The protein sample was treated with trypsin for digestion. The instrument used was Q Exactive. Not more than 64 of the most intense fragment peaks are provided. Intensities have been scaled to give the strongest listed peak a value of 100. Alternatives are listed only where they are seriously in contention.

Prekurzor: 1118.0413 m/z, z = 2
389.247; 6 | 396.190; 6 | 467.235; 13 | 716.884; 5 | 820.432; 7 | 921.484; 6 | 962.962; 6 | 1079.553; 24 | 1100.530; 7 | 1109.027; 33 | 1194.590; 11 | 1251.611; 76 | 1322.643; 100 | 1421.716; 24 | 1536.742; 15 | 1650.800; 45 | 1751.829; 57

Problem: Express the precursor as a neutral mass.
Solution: 2234.068 Da, the result of (m/z minus 1.00728) times 2.

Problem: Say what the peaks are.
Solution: 389.25 is y3 +LTR | 820.43 is y7 | 921.48 is y8 +T | 1079.55 is y10 +GT | 1194.59 is y11 +D | 1251.61 is y12 +G | 1322.64 is y13 +A | 1421.72 is y14 +V | 1536.74 is y15 +D | 1650.80 is y16 +N | 1751.83 is y17 +T | 396.19 is b4-NH3 | 1109.03 is p-H2O++

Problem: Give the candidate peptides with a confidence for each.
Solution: QVANATNDVAGDGTTC[Carbamidomethyl]ATVLTR
Match confidence: very strong, 99%

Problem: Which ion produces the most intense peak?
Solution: The ion at m/z 1322.643 is y13, corresponding to the last 13 residues (AGDGTTCATVLTR), charge 1+.

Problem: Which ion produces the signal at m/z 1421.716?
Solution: At m/z 1421.716: y14, corresponding to the last 14 residues (VAGDGTTCATVLTR), charge 1+.

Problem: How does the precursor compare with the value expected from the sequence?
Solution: That is an error of +3.7 ppm, since the calculated m/z is 1118.0371.

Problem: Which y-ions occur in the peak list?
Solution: y3, y7, y8, y10, y11, y12, y13, y14, y15, y16 and y17.